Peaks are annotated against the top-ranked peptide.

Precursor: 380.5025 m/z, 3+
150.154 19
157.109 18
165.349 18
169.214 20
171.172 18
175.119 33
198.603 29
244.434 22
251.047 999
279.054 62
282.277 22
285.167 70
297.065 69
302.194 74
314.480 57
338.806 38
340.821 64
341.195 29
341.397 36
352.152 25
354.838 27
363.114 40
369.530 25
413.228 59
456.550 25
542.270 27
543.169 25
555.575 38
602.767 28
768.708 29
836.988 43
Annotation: y1-H2O = 157.109, y1 = 175.119, b3-NH3++ = 198.603, b2 = 285.167, b3 = 413.228, b4 = 542.270
Possible sequences:
1) RQQEEM[+15.9949]M[+15.9949]R (90%)
Formula: C42H74N16O17S2 | Theoretical neutral mass: 1138.4859 Da | Bond coverage: 4 of 7 | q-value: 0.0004 | From protein: Non-POU domain-containing octamer-binding protein (Nono, Q99K48) | Location: 359-366 | Species: Mus musculus | Neutral mass: 1138.486 Da

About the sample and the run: Sample organism: Mus musculus. The sample: material: RNA pull-down eluate from differentiated neuronal cell lysate; extract: desthiobiotinylated RNA affinity purification. Digestion of the proteins employed trypsin. The mass spectrometer used for acquisition was Q Exactive HF. Multiply charged fragments may be listed at their singly charged m/z, since the data were charge-deconvoluted.